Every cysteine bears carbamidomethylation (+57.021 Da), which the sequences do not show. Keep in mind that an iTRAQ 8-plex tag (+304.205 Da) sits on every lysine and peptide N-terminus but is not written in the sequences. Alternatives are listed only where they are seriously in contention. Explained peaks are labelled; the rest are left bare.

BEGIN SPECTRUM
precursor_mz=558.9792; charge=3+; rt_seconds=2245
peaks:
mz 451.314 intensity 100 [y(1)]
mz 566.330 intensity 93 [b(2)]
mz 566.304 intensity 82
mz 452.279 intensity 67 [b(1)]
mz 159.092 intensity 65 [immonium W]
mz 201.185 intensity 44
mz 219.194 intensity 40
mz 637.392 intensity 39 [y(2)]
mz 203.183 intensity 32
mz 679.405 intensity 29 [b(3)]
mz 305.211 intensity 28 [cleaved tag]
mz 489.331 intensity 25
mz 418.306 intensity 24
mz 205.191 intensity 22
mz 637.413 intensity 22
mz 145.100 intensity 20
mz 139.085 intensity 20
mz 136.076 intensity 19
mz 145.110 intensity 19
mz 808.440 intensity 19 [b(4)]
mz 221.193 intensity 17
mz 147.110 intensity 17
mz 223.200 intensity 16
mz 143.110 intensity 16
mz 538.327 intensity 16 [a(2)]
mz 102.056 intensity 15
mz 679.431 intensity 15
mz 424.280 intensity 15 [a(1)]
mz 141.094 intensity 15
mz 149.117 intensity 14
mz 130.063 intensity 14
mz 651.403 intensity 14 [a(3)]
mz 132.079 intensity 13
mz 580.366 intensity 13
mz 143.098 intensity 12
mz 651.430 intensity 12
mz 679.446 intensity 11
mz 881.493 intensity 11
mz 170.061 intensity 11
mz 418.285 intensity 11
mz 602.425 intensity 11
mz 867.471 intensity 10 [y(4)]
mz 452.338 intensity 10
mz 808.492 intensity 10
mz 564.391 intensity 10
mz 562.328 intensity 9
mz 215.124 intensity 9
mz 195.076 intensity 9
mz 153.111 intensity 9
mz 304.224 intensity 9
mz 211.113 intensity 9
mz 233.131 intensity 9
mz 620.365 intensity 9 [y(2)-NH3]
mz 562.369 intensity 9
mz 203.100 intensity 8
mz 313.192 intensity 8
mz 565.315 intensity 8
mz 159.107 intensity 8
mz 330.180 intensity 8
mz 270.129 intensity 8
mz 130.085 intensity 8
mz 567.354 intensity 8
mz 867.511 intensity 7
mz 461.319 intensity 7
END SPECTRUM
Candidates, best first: {"FNLETEWK": 0.98}
Mods: only the fixed ones
Bonds covered: 6 of 7
From protein: Dynamin-like GTPase OPA1, mitochondrial (OPA1, A0ABI7ZJL2)
Protein positions: 627-634
Protein's organism: Felis catus
Precursor neutral mass: 1673.916 Da

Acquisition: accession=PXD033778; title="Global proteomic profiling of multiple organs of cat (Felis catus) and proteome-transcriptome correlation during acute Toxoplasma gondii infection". Source species: Felis catus. Digestion enzyme: trypsin. What were the spectra measured on? TripleTOF 5600.